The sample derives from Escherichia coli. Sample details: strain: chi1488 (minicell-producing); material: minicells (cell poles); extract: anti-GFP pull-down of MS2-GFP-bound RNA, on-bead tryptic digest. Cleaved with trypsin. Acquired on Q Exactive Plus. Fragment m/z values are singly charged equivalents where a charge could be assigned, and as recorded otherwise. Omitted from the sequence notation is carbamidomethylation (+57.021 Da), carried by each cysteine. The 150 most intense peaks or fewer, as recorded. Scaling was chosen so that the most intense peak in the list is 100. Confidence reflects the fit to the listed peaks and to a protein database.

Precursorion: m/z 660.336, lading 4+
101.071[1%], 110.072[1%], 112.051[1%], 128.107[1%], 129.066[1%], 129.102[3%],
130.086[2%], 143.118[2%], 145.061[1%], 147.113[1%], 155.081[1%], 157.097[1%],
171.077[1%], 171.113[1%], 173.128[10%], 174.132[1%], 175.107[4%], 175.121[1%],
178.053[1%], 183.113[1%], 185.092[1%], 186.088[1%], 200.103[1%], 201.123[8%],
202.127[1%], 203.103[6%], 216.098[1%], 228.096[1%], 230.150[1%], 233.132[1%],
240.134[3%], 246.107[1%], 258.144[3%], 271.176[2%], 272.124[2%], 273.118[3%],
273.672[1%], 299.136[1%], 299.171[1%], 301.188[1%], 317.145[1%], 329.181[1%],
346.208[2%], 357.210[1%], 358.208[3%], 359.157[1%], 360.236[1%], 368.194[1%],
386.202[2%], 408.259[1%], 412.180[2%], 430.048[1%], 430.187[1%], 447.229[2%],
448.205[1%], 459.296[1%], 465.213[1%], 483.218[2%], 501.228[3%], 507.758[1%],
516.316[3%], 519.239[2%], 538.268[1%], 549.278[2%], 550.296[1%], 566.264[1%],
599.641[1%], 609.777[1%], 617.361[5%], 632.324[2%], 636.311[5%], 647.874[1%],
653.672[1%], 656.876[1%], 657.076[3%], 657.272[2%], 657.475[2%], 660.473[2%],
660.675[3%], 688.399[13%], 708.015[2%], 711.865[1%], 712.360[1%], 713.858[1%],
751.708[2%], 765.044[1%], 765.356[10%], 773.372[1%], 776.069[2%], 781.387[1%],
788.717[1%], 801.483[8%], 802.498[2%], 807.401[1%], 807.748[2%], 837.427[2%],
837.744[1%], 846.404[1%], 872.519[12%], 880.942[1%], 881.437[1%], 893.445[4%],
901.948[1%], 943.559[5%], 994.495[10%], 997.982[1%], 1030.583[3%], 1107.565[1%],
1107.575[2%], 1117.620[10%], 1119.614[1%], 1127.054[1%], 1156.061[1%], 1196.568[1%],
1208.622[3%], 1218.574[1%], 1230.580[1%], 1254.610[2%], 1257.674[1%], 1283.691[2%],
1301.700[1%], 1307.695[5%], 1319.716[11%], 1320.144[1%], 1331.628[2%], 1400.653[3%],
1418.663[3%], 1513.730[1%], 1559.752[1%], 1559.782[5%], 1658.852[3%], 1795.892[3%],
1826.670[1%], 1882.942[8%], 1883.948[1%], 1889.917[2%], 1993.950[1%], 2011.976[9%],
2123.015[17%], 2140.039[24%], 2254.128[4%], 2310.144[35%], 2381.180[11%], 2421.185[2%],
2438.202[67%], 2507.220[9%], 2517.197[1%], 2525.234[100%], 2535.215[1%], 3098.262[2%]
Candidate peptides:
- ISGAGIQESHVHDVTITKESPNYR (confident)
Modified residues: none | Elemental formula: C113H180N34O39 | Calculated monoisotopic mass: 2637.3147 Da | Matched intensity: 69% | Backbone bonds with an ion: 21 of 23 | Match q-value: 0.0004 | From protein: Inosine-5'-monophosphate dehydrogenase (guaB, P0ADG8) | Residues the ladder does not order: P21-Y23
Peak assignments:
immonium Q: 101.07
immonium H: 110.07
int GA: 129.07
int GI-CO: 143.12
int SG: 145.06
int SP-CO: 157.10
int GI: 171.11
a2: 173.13
a2 M+1: 174.13
y1: 175.12
b2-H2O: 183.11
int SP: 185.09
int GAG: 186.09
b2: 201.12
b2 M+1: 202.13
int SGA: 216.10
a3: 230.15
b3-H2O: 240.13
b3: 258.14
int SGAG: 273.12
int SPN: 299.14
int GIQ: 299.17
a4: 301.19
b4: 329.18
a5: 358.21
b5-H2O: 368.19
b5: 386.20
y7(2+): 447.23
y4: 549.28
y5: 636.31
y12(2+): 711.87
y19(3+): 751.71
y6: 765.36
y7: 893.45
y8: 994.50
y17-NH3(2+): 997.98
y9: 1107.58
y19(2+): 1127.05
y10: 1208.62
y23-NH3(2+): 1254.61
y11: 1307.70
b13: 1331.63
b15-H2O: 1513.73
y13: 1559.78
y14: 1658.85
y15: 1795.89
y16: 1882.94
y16 M+1: 1883.95
y17-H2O: 1993.95
y17: 2011.98
y18-NH3: 2123.02
y18: 2140.04
y20: 2310.14
y21: 2381.18
y22-NH3: 2421.19
y22: 2438.20
y23-H2O: 2507.22
y23: 2525.23